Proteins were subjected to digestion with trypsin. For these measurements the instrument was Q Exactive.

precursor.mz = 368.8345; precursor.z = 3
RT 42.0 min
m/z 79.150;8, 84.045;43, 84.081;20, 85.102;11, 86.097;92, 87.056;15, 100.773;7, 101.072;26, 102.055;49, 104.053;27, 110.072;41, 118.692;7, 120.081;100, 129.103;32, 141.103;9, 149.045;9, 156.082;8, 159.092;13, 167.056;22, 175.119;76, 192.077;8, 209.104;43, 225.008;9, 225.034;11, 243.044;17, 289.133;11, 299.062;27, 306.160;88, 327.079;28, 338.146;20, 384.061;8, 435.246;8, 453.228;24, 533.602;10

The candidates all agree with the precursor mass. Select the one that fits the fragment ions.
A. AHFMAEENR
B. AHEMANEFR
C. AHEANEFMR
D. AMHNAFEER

AHEANEFMR, choice C. b and y ions matched to peaks: 2 for A, 3 for B, 5 for C and 1 for D.

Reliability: confident, 99%
Peaks accounted for: 84.045 = imm. E-H2O | 87.056 = imm. N | 102.055 = imm. E | 104.053 = imm. M | 110.072 = imm. H | 120.081 = imm. F | 175.119 = y1 | 209.104 = b2 | 289.133 = y2-NH3 | 306.160 = y2 | 338.146 = b3 | 453.228 = y3